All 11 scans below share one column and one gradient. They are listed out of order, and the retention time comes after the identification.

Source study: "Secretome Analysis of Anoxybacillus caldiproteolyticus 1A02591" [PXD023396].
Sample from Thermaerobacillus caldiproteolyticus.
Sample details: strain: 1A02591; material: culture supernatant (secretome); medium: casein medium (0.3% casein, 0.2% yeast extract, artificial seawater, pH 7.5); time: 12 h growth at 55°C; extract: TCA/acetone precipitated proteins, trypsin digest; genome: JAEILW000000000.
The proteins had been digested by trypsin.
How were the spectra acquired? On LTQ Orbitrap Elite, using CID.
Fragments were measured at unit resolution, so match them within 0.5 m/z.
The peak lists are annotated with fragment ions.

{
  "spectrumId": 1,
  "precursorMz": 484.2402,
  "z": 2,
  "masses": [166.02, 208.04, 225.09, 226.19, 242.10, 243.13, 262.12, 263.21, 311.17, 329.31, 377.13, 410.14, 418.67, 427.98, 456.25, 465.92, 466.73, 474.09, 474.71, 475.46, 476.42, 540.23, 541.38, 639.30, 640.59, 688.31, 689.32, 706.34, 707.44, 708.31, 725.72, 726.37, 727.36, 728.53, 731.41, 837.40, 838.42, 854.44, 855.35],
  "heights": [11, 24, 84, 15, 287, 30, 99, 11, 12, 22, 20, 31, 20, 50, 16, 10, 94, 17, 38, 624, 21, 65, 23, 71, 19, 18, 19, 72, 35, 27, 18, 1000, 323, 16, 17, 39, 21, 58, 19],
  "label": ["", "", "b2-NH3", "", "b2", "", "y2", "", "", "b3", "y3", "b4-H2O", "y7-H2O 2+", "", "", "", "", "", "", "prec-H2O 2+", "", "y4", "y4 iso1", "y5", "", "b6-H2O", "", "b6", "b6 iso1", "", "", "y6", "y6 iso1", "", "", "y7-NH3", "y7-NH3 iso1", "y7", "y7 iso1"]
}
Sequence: IQSVYDDK (near certain, 99%)
Recorded at 30.1 min

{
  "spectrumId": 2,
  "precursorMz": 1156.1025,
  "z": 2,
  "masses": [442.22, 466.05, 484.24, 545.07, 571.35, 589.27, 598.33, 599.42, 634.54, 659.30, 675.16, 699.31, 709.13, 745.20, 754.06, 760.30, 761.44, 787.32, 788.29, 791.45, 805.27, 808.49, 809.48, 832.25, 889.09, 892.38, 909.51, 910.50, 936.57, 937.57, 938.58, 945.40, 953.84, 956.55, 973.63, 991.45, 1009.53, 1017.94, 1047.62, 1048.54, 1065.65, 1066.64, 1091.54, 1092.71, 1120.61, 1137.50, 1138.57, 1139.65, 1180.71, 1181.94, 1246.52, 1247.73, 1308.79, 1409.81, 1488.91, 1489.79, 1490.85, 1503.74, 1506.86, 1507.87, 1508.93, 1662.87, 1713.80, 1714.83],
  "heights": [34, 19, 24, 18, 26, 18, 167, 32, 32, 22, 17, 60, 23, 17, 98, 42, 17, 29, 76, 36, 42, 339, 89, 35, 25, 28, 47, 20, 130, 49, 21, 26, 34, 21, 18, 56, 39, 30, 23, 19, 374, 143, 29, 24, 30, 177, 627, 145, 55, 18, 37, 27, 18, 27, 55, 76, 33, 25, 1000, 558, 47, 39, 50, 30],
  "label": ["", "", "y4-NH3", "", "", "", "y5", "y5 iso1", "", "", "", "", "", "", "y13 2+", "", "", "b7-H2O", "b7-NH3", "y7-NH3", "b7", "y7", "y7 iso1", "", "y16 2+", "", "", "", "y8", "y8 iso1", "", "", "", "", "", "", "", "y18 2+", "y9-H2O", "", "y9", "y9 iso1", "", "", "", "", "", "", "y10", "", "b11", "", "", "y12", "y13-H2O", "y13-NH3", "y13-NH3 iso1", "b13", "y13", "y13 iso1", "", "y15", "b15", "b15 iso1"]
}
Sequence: YLEENGVPTQDEKPIPNVIR (near certain, 99%)
Recorded at 71.0 min

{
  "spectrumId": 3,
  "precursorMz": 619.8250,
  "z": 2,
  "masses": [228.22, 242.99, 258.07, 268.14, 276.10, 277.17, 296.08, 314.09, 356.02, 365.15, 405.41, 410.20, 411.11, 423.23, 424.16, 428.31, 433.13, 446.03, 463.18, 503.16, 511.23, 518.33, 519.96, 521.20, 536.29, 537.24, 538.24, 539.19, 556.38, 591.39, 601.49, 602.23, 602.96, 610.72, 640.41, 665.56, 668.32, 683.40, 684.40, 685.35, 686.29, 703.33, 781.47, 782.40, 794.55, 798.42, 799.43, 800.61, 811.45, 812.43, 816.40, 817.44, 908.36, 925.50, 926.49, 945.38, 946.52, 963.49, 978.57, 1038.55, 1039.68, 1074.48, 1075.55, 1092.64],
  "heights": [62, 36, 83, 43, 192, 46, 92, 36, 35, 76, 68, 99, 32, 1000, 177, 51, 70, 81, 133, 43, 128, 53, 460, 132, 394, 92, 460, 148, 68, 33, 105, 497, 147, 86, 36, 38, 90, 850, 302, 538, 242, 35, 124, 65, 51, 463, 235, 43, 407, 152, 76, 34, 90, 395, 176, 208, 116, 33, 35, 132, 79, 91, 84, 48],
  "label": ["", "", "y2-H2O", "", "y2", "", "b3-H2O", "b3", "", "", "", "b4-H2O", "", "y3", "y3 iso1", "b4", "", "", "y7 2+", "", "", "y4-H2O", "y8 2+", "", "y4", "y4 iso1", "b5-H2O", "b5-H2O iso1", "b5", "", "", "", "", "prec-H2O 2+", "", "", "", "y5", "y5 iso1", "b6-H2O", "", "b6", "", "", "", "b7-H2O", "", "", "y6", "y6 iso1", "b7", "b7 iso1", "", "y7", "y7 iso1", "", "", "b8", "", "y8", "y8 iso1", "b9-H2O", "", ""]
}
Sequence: EALNQFLFEK (near certain, 99%)
Recorded at 84.8 min

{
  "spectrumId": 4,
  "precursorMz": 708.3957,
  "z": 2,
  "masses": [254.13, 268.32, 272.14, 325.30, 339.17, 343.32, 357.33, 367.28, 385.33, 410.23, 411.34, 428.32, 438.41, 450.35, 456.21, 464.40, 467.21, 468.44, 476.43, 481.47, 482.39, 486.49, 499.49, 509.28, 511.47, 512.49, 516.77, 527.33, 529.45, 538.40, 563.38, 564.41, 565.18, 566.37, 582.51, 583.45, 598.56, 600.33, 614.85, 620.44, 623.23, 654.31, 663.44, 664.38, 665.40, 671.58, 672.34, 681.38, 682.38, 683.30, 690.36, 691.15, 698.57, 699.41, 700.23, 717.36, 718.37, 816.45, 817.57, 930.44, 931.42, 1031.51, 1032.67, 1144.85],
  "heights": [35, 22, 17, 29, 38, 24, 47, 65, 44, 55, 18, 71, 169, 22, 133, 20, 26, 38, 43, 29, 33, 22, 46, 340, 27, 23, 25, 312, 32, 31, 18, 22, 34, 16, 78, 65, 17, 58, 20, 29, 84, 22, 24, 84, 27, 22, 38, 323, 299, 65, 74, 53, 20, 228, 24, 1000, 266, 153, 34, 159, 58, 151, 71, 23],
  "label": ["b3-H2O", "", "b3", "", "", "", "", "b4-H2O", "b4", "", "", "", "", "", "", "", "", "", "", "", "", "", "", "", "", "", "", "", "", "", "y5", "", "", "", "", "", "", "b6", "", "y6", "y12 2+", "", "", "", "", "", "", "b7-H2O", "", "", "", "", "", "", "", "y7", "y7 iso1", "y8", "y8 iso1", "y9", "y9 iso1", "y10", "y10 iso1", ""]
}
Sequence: AVTITNVPGSTLSR (near certain, 99%)
Recorded at 66.4 min

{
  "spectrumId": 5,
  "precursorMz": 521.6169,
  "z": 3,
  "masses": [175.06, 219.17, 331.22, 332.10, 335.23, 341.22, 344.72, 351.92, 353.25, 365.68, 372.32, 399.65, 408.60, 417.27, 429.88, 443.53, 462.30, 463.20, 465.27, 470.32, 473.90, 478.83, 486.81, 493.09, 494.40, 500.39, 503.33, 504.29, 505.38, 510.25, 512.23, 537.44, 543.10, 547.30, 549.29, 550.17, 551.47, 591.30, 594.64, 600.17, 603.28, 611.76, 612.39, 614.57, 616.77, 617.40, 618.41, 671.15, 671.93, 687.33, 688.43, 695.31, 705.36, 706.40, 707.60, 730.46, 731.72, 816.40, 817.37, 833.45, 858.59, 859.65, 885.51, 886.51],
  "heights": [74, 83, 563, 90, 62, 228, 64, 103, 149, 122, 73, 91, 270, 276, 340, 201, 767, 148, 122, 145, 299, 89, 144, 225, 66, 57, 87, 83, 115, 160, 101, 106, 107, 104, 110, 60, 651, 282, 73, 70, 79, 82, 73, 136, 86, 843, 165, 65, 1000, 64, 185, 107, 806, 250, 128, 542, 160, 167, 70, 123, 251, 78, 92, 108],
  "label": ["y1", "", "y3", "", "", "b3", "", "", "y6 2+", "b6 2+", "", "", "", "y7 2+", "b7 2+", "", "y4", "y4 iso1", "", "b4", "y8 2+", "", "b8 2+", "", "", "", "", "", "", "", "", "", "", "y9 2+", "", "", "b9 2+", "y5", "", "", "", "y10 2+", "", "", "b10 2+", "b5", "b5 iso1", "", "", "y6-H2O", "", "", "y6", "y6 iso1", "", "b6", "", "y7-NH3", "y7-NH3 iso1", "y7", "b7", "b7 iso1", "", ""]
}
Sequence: KVIEFLQNEMGVR (near certain, 99%)
Recorded at 81.0 min

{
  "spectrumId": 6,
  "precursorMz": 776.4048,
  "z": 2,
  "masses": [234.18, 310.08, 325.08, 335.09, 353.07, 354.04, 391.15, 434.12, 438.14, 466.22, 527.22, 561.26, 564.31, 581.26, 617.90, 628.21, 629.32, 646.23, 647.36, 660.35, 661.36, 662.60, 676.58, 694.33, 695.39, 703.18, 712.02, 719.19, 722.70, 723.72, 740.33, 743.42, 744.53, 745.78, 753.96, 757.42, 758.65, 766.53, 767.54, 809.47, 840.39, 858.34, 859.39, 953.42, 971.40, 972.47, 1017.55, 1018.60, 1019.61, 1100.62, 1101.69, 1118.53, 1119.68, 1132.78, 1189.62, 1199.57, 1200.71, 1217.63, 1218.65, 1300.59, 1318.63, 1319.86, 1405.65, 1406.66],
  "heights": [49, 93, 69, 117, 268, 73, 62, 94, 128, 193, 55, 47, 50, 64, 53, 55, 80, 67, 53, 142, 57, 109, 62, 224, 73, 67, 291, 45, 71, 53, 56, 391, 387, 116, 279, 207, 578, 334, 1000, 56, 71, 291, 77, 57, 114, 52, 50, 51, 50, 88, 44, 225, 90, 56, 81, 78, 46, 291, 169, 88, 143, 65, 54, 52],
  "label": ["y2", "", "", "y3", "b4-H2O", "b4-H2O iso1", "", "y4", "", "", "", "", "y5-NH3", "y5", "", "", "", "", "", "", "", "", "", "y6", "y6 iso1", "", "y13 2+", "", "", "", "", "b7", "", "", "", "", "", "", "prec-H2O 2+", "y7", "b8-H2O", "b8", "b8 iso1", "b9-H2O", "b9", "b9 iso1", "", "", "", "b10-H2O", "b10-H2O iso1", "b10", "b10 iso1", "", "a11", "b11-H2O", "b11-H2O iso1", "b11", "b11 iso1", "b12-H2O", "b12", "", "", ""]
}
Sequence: EAGISREDLFVTSK (near certain, 99%)
Recorded at 62.6 min

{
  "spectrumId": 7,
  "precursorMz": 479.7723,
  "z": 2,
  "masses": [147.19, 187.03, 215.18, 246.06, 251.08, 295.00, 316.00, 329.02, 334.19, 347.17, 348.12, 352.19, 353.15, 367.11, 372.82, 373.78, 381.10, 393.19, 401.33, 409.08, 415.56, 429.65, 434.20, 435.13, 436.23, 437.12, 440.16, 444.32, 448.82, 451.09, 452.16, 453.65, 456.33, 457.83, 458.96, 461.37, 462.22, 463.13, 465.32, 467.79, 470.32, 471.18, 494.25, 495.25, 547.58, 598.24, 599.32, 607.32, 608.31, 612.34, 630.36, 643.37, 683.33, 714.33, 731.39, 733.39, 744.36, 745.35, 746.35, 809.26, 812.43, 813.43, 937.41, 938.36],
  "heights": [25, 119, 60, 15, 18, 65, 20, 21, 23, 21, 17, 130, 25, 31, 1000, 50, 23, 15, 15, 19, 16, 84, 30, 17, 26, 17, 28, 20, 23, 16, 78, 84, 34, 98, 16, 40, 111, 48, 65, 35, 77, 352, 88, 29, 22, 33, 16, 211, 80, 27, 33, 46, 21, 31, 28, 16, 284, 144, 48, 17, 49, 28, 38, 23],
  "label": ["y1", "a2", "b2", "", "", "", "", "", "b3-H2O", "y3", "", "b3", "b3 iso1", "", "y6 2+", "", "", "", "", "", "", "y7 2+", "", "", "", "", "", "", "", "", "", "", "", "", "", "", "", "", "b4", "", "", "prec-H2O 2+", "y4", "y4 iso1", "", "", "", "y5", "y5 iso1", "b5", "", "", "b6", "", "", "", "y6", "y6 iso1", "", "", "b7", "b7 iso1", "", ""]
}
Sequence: TLHIFAEK (near certain, 99%)
Recorded at 52.2 min

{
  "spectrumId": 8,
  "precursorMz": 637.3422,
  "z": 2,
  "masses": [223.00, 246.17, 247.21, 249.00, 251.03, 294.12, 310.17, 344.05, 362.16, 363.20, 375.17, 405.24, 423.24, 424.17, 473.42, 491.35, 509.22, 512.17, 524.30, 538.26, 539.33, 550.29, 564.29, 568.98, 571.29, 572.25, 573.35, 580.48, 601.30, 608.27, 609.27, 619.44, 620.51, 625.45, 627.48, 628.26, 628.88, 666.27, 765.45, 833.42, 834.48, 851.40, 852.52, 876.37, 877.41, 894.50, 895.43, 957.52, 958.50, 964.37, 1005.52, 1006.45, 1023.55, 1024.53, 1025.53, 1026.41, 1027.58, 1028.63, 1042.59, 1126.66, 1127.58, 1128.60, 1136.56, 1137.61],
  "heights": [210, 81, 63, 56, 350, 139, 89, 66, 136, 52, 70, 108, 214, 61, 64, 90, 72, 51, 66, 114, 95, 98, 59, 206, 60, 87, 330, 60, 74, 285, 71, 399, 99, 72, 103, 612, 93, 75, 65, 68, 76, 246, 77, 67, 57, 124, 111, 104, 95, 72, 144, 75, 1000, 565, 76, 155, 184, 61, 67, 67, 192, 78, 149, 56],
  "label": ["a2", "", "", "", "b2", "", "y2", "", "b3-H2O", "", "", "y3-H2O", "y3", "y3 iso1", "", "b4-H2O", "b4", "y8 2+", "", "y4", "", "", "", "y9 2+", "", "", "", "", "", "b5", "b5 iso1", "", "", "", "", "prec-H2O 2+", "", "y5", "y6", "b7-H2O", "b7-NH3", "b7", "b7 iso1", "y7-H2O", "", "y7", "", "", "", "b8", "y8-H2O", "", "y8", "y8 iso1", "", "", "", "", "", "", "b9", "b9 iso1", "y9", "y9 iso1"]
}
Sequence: HIEEVKDLYK (near certain, 99%)
Recorded at 39.5 min

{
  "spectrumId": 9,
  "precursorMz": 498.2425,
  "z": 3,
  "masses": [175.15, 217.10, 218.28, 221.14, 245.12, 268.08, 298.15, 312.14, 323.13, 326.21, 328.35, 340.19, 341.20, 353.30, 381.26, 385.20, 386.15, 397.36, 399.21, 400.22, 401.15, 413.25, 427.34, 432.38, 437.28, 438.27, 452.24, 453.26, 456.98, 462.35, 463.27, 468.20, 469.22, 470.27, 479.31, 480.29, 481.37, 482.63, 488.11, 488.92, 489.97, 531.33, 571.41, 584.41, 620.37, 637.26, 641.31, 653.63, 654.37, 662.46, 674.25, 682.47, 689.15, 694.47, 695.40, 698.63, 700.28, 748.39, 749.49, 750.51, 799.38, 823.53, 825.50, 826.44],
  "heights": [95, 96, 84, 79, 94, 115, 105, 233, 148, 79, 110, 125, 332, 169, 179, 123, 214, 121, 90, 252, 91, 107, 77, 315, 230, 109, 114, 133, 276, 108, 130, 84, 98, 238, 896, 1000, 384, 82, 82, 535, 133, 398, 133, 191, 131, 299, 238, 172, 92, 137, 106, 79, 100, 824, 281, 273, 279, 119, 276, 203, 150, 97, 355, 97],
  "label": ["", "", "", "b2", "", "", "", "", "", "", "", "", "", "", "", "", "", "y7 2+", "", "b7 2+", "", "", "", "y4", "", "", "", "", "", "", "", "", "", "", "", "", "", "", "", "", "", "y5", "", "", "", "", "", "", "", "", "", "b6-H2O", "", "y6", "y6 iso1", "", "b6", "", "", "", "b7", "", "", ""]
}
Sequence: GYMGQYVYVPTSK (near certain, 98%)
Recorded at 73.1 min

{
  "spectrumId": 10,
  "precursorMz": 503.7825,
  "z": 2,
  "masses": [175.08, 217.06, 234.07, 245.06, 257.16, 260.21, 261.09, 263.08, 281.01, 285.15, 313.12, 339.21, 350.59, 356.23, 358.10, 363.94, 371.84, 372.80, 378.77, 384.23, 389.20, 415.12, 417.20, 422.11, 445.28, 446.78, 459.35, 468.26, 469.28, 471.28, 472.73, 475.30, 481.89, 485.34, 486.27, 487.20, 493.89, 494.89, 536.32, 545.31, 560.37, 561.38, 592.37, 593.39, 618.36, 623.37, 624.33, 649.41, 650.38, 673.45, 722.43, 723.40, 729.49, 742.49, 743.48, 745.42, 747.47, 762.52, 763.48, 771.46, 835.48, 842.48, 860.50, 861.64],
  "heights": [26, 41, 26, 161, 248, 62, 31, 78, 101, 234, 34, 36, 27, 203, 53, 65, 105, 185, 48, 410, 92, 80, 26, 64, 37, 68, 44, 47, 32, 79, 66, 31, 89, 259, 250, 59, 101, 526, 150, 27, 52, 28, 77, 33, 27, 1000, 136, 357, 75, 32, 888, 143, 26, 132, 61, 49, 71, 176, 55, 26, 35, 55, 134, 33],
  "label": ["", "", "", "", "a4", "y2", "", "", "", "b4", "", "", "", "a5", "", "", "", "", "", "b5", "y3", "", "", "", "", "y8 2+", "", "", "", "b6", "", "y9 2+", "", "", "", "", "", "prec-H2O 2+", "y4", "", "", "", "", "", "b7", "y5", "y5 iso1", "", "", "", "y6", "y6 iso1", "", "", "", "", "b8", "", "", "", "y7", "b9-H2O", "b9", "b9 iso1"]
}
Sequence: GGGLVSFEIK (near certain, 99%)
Recorded at 81.5 min

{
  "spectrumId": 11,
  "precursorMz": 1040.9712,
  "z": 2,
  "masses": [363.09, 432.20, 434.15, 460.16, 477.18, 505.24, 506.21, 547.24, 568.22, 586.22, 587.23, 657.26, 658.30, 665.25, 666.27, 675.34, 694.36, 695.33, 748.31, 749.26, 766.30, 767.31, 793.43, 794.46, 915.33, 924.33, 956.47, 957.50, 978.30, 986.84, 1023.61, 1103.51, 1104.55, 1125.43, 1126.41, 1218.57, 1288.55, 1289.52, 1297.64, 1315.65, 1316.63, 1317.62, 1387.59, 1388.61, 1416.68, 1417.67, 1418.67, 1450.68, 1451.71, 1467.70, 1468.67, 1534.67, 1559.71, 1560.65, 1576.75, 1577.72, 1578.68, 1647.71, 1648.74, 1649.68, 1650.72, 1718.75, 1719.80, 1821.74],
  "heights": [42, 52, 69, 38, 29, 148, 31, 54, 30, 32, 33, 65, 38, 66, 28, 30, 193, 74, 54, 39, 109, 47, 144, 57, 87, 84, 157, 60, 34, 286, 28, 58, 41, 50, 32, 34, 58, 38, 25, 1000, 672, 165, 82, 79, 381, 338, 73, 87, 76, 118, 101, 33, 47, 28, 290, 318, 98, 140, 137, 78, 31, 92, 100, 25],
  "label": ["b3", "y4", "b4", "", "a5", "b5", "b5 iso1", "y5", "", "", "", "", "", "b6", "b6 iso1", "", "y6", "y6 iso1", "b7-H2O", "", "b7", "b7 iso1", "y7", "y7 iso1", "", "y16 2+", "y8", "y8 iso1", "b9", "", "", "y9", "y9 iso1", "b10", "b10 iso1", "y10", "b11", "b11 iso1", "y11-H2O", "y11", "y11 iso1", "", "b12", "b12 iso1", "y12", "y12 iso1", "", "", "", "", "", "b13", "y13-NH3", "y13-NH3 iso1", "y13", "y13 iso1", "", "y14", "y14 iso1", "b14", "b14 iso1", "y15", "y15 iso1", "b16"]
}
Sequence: AYQAAC[+57.0215]TPDFYVFDGDLK (near certain, 99%)
Recorded at 86.4 min